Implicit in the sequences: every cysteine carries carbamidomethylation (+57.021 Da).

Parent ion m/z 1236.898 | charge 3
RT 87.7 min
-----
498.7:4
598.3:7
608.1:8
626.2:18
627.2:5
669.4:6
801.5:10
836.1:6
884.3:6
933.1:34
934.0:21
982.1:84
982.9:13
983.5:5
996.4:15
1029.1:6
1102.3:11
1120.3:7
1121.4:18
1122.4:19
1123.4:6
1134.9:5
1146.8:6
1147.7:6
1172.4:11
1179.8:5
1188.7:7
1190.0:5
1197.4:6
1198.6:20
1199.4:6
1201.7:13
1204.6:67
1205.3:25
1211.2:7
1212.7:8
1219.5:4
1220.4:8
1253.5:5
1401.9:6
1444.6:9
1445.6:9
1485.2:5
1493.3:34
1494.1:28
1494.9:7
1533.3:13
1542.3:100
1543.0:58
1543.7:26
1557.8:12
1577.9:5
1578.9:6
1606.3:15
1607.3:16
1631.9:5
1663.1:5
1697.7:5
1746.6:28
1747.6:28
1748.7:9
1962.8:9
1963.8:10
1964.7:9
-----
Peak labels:
598.3: y6
996.4: y9
498.7: y9(2+)
669.4: y12(2+)
801.5: y14(2+)
1962.8: y17
982.1: y17(2+)
1146.8: y20(2+)
1542.3: y28(2+)
1577.9: y29(2+)
1606.3: y30(2+)
1663.1: y31(2+)
626.2: b7
1253.5: b14
1746.6: b18
884.3: y16-H3PO4(2+)
1219.5: y21-H2O(2+)
1444.6: y27-H3PO4(2+)
1533.3: y28-H2O(2+)
608.1: b7-H2O
933.1: y17-H3PO4(2+) or y16(2+)
1493.3: y27(2+) or y28-H3PO4(2+)
1204.6: precursor-H3PO4(3+)
627.2: b7 iso1
1747.6: b18 iso1
1963.8: y17 iso1
Plausible peptides: {"VGLDLGAPPSGTTSYSQDPPS(+79.97)PS(+79.97)PEDERLPLALGK": "90%"}
Modifications: phosphorylation on S21 and phosphorylation on S23 | Matched intensity: 55% | Bonds covered: 11 of 34 | Observed mass: 3707.672 Da

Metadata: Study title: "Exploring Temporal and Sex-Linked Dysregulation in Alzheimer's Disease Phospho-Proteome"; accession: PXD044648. Origin (species): Mus musculus. Global hippocampal phosphoproteome profiling of the 5XFAD familial Alzheimer's disease mouse model versus wild-type mice across three ages (three, six and nine months) with equal numbers of males and females. These runs belong to the nine-month time point. Digested with trypsin. The mass spectrometer used was LTQ Orbitrap Elite, with CID as the fragmentation method. The fragment scans are low resolution (about ±0.5 m/z).